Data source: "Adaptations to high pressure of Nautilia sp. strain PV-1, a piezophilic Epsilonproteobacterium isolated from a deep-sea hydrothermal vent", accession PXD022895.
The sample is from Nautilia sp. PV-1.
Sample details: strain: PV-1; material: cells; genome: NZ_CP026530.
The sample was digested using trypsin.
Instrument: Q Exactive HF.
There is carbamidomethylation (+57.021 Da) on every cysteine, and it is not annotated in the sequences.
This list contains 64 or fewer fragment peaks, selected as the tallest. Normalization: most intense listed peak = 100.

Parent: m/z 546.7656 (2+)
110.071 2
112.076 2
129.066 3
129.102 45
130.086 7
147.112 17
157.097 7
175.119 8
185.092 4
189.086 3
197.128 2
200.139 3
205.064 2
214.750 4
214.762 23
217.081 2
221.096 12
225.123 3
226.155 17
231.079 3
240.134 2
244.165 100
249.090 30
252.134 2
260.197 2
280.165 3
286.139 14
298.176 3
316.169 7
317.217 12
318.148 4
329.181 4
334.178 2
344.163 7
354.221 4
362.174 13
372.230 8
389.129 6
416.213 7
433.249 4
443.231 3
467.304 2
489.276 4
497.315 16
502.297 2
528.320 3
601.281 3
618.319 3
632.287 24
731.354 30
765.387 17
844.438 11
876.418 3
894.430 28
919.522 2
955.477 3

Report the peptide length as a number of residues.
A total of 10 residues.

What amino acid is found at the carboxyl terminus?
Lysine (K).

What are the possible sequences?
#1 M[Oxidation]TIVSEGDPK [99%]

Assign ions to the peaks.
129.102 y1-H2O, 130.086 y1-NH3, 147.112 y1, 185.092 b2-CH4SO, 189.086 SE-CO internal, 217.081 SE internal, 221.096 a2, 226.155 y2-H2O, 231.079 b2-H2O, 244.165 y2, 249.090 b2, 298.176 b3-CH4SO, 334.178 a3, 344.163 b3-H2O, 362.174 b3, 389.129 SEGD internal, 416.213 y4, 443.231 b4-H2O, 632.287 y6, 731.354 y7, 844.438 y8

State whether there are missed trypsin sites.
Zero missed sites.

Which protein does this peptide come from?
Acetolactate synthase small subunit (ilvN, B9L9A5, Nautilia profundicola), residues 46 to 55.